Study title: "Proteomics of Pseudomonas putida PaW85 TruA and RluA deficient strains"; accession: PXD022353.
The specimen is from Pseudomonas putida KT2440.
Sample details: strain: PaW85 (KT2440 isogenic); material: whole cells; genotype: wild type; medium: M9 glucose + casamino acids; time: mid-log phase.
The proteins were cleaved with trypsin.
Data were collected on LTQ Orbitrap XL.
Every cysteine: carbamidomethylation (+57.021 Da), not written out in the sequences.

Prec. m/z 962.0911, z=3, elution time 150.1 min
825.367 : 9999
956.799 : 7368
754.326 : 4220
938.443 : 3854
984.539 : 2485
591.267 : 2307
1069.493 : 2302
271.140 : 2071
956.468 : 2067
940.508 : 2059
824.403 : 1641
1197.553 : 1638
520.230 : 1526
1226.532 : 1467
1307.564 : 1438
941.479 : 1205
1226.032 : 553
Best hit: GNVYYARPEFCTDNGAMIAYAGCQR
Match probability: 90%
Modified residues: only the fixed ones
Formula: C123H182N36O39S3
Calculated mass: 2883.2527 Da
Mass error: -0.4 ppm
Matched intensity: 68%
Backbone bonds with an ion: 10 of 24
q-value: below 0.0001
Protein's organism: Pseudomonas putida
Precursor neutral mass: 2883.251 Da
Order taken from the database: G1-V3, Y5-R7, P8-F10, C11-A16, G22-R25
Explained peaks: y7 = 825.367, y6 = 754.326, y8 = 938.443, y5 = 591.267, y9 = 1069.493, b3 = 271.140, b7 = 824.403, b10 = 1197.553, y4 = 520.230, y21²⁺ 13C = 1226.532, y22²⁺ = 1307.564, y21²⁺ = 1226.032